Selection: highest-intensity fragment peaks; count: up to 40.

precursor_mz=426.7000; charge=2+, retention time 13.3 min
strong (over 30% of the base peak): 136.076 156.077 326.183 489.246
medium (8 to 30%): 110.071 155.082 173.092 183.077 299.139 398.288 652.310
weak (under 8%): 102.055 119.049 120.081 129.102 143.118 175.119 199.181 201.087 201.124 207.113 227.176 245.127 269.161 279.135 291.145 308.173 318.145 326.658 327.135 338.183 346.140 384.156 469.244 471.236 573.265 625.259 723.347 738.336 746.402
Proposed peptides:
#1 EAYYGIH	very strong, 99%
PTMs: none
Molecular formula: C40H53N9O12
Precursor mass error: +4.8 ppm
Explained intensity: 79%
Bonds covered: 6 of 6
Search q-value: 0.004
Residues the ladder does not order: none
Peaks accounted for:
mz,ion
102.055,a1
110.071,H immonium
136.076,Y immonium
156.077,y1
173.092,a2
183.077,b2-H2O
201.087,b2
245.127,y4++
269.161,y2
299.139,int(YY-CO)
308.173,y3-H2O
326.183,y3
326.658,y5++
327.135,int(YY)
346.140,b3-H2O
384.156,int(YYG)
471.236,y4-H2O
489.246,y4
652.310,y5
723.347,y6

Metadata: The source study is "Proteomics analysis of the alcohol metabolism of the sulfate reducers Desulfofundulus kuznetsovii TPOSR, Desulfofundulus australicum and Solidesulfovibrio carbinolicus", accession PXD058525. Sample conditions: organism: Desulfofundulus kuznetsovii; strain: TPOSR; material: cells; genotype: wild type; treatment: electron donor: lactate (control); dose: 20 mM; time: mid-exponential phase; setting: 55 °C. The protease used was trypsin. Instrument = Orbitrap Exploris 480; fragmentation = HCD.